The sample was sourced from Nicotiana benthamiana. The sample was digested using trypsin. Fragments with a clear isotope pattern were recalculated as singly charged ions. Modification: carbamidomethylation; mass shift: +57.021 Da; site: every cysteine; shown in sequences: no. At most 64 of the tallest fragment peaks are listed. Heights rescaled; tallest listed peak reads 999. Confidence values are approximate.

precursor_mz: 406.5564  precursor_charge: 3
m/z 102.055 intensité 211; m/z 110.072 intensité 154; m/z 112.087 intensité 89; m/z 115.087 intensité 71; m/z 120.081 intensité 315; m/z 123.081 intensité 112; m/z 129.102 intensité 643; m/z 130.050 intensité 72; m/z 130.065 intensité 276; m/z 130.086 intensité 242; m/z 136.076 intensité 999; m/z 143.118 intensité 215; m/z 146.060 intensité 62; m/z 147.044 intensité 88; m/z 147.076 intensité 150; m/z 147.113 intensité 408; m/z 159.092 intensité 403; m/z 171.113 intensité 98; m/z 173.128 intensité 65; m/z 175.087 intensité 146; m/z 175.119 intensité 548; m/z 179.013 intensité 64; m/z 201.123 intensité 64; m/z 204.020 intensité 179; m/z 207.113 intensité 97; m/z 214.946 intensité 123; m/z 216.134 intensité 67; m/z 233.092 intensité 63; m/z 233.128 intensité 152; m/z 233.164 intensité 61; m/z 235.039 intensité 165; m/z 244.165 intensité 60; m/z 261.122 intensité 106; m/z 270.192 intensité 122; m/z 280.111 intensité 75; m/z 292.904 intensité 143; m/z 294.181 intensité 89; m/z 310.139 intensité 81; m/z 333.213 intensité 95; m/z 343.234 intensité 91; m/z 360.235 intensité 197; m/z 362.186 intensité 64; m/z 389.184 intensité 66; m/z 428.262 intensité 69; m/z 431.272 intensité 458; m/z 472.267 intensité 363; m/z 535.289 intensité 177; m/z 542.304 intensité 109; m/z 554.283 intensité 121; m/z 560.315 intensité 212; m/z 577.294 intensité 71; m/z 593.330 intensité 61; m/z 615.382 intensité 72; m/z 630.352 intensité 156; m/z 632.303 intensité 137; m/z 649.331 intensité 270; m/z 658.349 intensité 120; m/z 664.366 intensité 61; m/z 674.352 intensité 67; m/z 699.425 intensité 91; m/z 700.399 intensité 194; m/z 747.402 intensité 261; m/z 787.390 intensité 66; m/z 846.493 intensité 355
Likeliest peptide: RIW[+15.9949]WEAGKR (confidence 0.90)
Mods: oxidation on W3
Precursor error: +0.7 ppm
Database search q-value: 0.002
Neutral mass: 1216.647 Da
Stretches of unproven order: R1-I2, G7-K8
Identified fragments: 102.055 E immonium; 112.087 R-NH3 immonium; 159.092 W immonium; 175.119 y1; 270.192 b2; 360.235 y3; 431.272 y4; 472.267 b3; 542.304 y5-H2O; 560.315 y5; 630.352 a4; 658.349 b4; 787.390 b5